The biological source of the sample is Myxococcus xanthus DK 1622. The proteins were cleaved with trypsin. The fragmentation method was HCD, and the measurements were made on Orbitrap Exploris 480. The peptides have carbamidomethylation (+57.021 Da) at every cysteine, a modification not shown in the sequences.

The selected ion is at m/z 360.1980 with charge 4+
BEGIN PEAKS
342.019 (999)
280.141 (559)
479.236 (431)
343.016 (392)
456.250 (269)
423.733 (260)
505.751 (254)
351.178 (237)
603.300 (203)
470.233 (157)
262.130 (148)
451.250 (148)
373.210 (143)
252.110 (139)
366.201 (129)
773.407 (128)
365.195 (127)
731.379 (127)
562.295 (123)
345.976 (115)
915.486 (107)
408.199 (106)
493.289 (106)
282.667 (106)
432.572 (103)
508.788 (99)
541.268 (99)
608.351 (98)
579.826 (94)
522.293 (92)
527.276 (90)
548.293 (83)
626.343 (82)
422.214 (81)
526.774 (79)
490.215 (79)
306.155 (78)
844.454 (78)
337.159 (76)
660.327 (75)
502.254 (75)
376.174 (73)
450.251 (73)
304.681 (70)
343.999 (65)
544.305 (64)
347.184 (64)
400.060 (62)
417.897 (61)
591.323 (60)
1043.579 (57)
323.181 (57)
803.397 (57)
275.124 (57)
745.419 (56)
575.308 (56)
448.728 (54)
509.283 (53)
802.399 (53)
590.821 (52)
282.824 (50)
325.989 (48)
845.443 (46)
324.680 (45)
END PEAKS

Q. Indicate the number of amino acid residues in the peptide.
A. Residues: 14.

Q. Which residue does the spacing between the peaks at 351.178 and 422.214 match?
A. Peak-to-peak difference 71.036; matches alanine (A), residue mass 71.037.

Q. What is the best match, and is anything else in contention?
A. AAHAAGLTHHNIKP - confident

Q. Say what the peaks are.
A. 262.130 b3-H2O; 280.141 b3; 282.824 y7 3+; 304.681 y5 2+; 323.181 a4; 324.680 y12 4+; 337.159 internal HAAG; 347.184 b8 2+; 351.178 b4; 365.195 internal HNI; 373.210 y6 2+; 376.174 internal THH; 422.214 b5; 423.733 y7 2+; 432.572 y12 3+; 456.250 y13 3+; 479.236 b6; 490.215 internal THHN; 493.289 internal HNIK; 502.254 internal HHNI; 508.788 y9 2+; 541.268 b11 2+; 544.305 y10 2+; 579.826 y11 2+; 591.323 y5-NH3; 608.351 y5; 745.419 y6